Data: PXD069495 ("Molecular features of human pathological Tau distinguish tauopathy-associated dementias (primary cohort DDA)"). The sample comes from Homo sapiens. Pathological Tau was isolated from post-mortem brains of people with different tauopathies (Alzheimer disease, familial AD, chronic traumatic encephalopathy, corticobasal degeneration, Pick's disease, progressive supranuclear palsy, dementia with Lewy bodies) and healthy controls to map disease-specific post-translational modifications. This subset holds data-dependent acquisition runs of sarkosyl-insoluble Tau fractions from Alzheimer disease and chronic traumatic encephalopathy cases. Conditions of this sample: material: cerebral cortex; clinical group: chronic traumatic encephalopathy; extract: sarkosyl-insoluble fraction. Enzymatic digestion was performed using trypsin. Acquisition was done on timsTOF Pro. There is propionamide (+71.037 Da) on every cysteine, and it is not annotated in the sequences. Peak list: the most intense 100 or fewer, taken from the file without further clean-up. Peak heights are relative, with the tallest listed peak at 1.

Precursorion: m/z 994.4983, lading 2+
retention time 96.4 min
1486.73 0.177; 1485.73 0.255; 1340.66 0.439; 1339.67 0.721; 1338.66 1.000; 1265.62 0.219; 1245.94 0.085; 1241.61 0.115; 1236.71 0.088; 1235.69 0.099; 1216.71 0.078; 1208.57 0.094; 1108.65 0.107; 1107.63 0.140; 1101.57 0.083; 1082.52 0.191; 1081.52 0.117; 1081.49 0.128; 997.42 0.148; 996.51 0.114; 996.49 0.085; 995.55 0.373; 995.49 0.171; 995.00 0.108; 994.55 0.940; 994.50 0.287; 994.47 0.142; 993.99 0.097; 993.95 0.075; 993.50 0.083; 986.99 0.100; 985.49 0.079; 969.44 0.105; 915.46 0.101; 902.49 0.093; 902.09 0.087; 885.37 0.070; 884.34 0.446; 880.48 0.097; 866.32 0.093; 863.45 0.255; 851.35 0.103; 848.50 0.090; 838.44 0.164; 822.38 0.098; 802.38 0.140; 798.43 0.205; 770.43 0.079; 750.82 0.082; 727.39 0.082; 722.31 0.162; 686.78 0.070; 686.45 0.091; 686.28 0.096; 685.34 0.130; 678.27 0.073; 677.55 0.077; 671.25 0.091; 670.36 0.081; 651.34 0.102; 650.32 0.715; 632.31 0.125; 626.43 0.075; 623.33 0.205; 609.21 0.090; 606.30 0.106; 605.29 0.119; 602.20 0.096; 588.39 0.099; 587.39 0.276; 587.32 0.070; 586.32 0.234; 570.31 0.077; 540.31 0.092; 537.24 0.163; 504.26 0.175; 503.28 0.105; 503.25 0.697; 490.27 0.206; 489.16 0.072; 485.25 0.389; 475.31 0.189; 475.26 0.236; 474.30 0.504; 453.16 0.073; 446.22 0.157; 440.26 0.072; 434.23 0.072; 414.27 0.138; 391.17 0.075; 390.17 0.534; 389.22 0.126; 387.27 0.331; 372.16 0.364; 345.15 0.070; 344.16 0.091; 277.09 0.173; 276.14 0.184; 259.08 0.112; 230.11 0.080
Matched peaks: 848.50 = y7 | 1241.61 = y10 +YDD | 1338.66 = y11 +P | 1485.73 = y12 +F | 277.09 = b2 +EM(ox) | 390.17 = b3 +L | 503.25 = b4 +L | 650.32 = b5 +F | 259.08 = b2-H2O | 372.16 = b3-H2O | 485.25 = b4-H2O | 586.32 = b5-CH4SO | 632.31 = b5-H2O | 985.49 = precursor-H2O²⁺ | 391.17 = b3 M+1 | 504.26 = b4 M+1 | 587.32 = b5-CH4SO M+1 | 1339.67 = y11 M+1 | 1340.66 = y11 M+2 | 1486.73 = y12 M+1
Sequences that fit:
1. EM(ox)LLFPYDDFQTAILR [90%]
PTMs: oxidation on M2; Calculated monoisotopic mass: 1986.9761 Da; Precursor error: +3.0 ppm; Bond coverage: 6 of 15; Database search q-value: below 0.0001; From protein: Dedicator of cytokinesis protein 9 (DOCK9, Q9BZ29); Position in protein: 72-87; Observed mass: 1986.982 Da; Residues whose order the peaks leave open: E1-M2, Y7-D9, F10-R16